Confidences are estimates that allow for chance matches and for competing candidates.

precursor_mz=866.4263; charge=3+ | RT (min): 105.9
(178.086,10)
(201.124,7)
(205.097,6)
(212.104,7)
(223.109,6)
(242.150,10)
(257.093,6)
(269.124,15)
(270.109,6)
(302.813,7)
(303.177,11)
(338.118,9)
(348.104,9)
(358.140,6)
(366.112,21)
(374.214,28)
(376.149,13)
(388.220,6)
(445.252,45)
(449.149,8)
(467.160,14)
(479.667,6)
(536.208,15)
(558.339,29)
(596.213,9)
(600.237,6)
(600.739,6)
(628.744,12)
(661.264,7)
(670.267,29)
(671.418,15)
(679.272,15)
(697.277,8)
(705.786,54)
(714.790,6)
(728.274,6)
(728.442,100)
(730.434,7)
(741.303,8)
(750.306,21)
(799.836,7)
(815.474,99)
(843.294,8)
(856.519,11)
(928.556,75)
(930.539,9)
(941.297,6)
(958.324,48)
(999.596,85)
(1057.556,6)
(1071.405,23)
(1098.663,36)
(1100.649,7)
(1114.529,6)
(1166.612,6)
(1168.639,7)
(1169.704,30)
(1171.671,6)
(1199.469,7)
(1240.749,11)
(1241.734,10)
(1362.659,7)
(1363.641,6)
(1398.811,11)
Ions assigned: y2 at 303.177, y3 at 374.214, y4 at 445.252, y5 at 558.339, y6 at 671.418, y7 at 728.442, y8 at 815.474, y9 at 928.556, y10 at 999.596, y11 at 1098.663, y12 at 1169.704, y13 at 1240.749, y15 at 1398.811, b2 at 366.112, b3 at 467.160, b5 at 728.274, b6 at 843.294, b7 at 958.324, b8 at 1071.405, b9 at 1199.469, y21-NH3^2+ at 1057.556, b2-H2O at 348.104, b3-H2O at 449.149, b4-H2O at 596.213, b7-NH3 at 941.297, a1 at 178.086, a2 at 338.118, internal LS at 201.124, internal IQ at 242.150
Proposed peptide: [Acetyl]-YC[Carbamidomethyl]TFNDDIQGTAAVALSGLLAAQR 0.55

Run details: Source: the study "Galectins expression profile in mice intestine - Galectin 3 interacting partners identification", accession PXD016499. Organism of origin: Mus musculus. Recorded for this sample: strain: C57BL/6; material: jejunum enterocytes. The proteins underwent trypsin digestion. Frag. method: HCD.